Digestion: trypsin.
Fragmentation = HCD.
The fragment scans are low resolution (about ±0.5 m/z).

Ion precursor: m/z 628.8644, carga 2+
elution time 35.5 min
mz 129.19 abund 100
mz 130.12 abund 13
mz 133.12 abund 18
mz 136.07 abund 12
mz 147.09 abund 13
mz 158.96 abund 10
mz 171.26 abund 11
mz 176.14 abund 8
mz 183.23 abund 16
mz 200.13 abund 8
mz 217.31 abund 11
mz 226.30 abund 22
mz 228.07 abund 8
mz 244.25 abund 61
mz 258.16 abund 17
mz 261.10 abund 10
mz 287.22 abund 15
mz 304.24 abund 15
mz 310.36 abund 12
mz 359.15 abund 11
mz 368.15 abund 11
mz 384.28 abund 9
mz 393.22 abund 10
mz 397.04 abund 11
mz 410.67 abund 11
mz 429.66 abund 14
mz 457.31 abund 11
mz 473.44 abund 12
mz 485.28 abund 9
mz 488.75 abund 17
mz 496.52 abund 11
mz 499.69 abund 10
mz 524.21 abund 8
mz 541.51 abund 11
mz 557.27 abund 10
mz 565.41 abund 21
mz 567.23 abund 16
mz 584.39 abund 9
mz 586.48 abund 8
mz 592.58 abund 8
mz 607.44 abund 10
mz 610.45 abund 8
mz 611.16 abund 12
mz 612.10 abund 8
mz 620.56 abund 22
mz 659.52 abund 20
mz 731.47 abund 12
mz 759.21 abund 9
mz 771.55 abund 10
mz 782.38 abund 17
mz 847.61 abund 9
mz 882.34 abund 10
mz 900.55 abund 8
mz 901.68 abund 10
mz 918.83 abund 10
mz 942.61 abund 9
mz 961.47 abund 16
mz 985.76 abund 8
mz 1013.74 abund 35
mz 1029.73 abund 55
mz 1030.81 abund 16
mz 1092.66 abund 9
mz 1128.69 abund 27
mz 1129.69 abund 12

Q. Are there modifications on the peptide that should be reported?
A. No reportable modification.

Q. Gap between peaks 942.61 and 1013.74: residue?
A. Delta = 71.13; match: alanine (A) (residue mass 71.04).

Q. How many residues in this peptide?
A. Residues: 13.

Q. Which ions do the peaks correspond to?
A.
y1-H2O	129.19
y2	244.25
y11	1029.73
b11	1013.74
y12	1128.69
y2-H2O	226.30
y7	659.52
y11 13C	1030.81
y1	147.09
y5	473.44
y12 13C	1129.69
a5	457.31
y9	901.68
b10	942.61
b12-H2O	1092.66
b5	485.28
b2	228.07
a2	200.13

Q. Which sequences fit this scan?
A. KVGAELSVTGAPK (high, 99%)

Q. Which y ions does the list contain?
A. y1, y2, y5, y7, y9, y11 and y12.

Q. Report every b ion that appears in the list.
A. b2, b5, b10 and b11.